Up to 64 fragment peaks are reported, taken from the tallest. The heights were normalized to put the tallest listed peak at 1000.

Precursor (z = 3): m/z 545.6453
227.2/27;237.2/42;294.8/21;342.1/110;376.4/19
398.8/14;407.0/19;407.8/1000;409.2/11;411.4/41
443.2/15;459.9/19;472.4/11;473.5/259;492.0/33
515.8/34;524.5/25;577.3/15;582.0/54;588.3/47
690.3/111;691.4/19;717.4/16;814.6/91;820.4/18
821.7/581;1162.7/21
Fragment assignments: 407.8 y5^2, 821.7 b5, 473.5 y2 or y6^2, 690.3 b4, 814.6 y5, 582.0 b8^2, 588.3 y3, 237.2 y2^2, 411.4 b5^2, 524.5 b7^2, 294.8 y3^2, 1162.7 b8, 691.4 b4 M+1
Suggested sequence: [+229.1629]-VTFLMPEDPK[+229.1629]
Chance of being right: 0.99
Modifications: a TMT 6/10/11-plex tag on the N-terminus and a TMT 6/10/11-plex tag on K10
Elemental formula: C70[13C]8H125N13[15N]2O20S
Precursor error: -0.9 ppm
Matched intensity: 86%
Cleavages seen: 4 of 9
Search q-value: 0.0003
Organism: Paratrimastix pyriformis
Neutral mass: 1633.914 Da

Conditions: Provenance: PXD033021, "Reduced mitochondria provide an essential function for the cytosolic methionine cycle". Species sampled: Paratrimastix pyriformis. Cleaved with trypsin. MS instrument: Orbitrap Fusion | fragmentation: CID. MS2 resolution: low (0.5 m/z tolerance).